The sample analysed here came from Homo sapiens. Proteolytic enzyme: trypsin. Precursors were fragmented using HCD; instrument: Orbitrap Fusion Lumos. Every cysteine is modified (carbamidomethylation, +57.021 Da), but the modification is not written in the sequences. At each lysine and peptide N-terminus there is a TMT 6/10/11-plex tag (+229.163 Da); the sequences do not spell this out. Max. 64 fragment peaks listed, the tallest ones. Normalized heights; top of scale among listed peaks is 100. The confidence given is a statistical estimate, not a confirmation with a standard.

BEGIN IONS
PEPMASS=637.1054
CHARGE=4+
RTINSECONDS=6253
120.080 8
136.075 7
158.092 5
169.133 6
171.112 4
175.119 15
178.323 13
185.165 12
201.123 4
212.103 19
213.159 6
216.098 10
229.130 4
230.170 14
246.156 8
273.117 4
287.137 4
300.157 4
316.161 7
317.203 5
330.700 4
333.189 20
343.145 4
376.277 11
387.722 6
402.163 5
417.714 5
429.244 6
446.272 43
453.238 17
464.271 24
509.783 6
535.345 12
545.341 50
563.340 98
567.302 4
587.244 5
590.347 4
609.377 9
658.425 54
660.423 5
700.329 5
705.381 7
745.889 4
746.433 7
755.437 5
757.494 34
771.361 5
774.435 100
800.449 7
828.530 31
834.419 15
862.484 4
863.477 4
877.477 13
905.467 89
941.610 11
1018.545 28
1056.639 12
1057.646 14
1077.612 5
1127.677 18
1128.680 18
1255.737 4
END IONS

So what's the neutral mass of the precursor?
It is 2544.392 Da, since (m/z − 1.00728) × 4 gives that value.

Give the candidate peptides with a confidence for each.
SFVPNMIGGASQADLAVLVISAR
Match confidence: firm

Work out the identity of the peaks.
120.080 → imm(F)
158.092 → y1-NH3
171.112 → int. IG
175.119 → y1
185.165 → int. VL-CO
201.123 → int. IS
212.103 → int. PN
213.159 → int. VL
216.098 → int. SQ
229.130 → y2-NH3
230.170 → intact tag
246.156 → y2
273.117 → int. GGAS
287.137 → int. ASQ
300.157 → int. ADL
316.161 → y3-NH3
317.203 → b1
333.189 → y3
343.145 → int. PNM
402.163 → int. SQAD
429.244 → y4-NH3
446.272 → y4
464.271 → b2
535.345 → a3
545.341 → y5
563.340 → b3
658.425 → y6
757.494 → y7
774.435 → b5
828.530 → y8
877.477 → a6
905.467 → b6
941.610 → y9
1056.639 → y10
1057.646 → y10 isotope
1127.677 → y11
1128.680 → y11 isotope
1255.737 → y12

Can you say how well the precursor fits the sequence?
The theoretical m/z is 637.1057, which gives an error of -0.5 ppm.